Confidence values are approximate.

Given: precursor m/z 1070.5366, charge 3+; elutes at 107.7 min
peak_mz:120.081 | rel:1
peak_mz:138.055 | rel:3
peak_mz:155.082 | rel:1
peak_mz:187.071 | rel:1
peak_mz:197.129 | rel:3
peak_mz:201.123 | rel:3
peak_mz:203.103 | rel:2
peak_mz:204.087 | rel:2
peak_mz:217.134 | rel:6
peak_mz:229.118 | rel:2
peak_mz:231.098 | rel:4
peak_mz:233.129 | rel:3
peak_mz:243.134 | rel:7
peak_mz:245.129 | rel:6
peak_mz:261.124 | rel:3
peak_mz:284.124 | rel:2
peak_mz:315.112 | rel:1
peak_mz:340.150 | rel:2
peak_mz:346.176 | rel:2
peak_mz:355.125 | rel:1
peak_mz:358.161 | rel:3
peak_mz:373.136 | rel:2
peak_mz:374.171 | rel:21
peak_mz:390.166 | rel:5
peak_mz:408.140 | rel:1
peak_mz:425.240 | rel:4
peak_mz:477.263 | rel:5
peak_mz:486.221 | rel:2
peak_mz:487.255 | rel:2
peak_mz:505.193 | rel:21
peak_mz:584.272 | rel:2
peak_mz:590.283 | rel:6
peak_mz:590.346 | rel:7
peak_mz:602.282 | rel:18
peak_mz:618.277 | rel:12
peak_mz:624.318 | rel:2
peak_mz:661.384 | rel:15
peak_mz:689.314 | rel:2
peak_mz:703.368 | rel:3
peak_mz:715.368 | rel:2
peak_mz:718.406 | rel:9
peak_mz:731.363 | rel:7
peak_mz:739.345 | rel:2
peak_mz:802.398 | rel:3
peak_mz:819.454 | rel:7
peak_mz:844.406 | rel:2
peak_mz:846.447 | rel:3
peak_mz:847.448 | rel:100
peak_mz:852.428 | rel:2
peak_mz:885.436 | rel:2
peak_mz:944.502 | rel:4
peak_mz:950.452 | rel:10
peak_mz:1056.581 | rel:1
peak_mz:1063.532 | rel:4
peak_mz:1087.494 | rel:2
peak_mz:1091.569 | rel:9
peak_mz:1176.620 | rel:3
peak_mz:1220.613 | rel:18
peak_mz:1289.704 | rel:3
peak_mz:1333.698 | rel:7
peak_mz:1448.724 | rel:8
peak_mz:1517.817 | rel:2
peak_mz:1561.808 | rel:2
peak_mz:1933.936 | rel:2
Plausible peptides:
1) [TMTpro]-GDIAGEPFEIDLEGADIPYEDIIATEI (prob. 90%)
Elemental formula: C138[13C]7H222N28[15N]2O51
Calculated mass: 3208.5876 Da
Error: +0.1 ppm
Share of listed intensity explained: 82%
Bond coverage: 12 of 26
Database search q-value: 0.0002
Source protein: Leucine zipper putative tumor suppressor 1 (Lzts1, Q8CFC9)
Position in protein: 575-601
Order not fixed by the main ion series: G1-D2, E13-D16, I17-I27
Fragment matches: F immonium (120.08) | internal GE (187.07) | internal DI-CO (201.12) | internal TE-CO (203.10) | internal PF-CO (217.13) | internal DI (229.12) | internal TE (231.10) | internal PY-CO (233.13) | y2-H2O (243.13) | internal PF (245.13) | internal PY (261.12) | internal GEP (284.12) | internal EID-H2O (340.15) | internal EID (358.16) | internal EGAD (373.14) | internal EPF (374.17) | internal PYE (390.17) | internal YED (408.14) | b2 (477.26) | internal PFEI (487.26) | internal PYED (505.19) | b3 (590.35) | internal PFEID (602.28) | internal PYEDI (618.28) | b4 (661.38) | internal PFEIDL (715.37) | b5 (718.41) | internal PYEDII (731.36) | a6 (819.45) | b6 (847.45) | b7 (944.50) | b8 (1091.57) | b9 (1220.61) | b10 (1333.70) | b11 (1448.72) | b12 (1561.81) | b16 (1933.94)

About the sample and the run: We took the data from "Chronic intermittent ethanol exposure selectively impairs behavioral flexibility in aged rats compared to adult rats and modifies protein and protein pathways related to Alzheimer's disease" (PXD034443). In terms of species, the sample is from Rattus norvegicus. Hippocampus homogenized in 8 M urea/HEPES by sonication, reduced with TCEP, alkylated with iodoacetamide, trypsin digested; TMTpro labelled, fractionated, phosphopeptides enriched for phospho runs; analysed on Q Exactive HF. Sample details: material: hippocampus; time: young adult (8 weeks old at start); tmt mix: ethanol gavage and water gavage rats; fraction: 10. The protease used was trypsin. Spectra from Q Exactive HF.